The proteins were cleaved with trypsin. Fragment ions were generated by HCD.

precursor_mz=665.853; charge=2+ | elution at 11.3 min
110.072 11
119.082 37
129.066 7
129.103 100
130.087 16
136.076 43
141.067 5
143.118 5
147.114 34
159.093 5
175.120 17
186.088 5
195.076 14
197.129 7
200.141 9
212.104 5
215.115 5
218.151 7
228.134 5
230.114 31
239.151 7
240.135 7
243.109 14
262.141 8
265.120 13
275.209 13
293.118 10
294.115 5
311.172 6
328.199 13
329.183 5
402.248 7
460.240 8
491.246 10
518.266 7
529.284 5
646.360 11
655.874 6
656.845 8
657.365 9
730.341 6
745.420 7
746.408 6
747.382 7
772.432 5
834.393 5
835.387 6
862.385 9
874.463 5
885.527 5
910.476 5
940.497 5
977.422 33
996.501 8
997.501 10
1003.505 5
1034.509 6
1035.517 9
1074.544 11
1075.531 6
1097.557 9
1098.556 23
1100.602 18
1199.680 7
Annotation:
147.11	y1
646.36	y7
745.42	y8
874.46	y9
1003.51	y10
1074.54	y11
328.20	b3
129.10	y1-H2O
130.09	y1-NH3
239.15	b2-H2O
240.14	b2-NH3
311.17	b3-NH3
656.85	precursor-H2O++
Putative peptide: QKAEEVANSGGLK
How sure: 0.99
Modifications: none | Bonds covered: 6 of 12 | Observed mass: 1329.691 Da | Order not fixed by the main ion series: Q1-K2, A7-L12
Probably mixed in: GAGGIDDQQGSEAK (2+, m/z 666.81): b2 129.07, b3 186.09, y2 218.15, b4 243.11, y5 491.25, y8 862.39, y9 977.42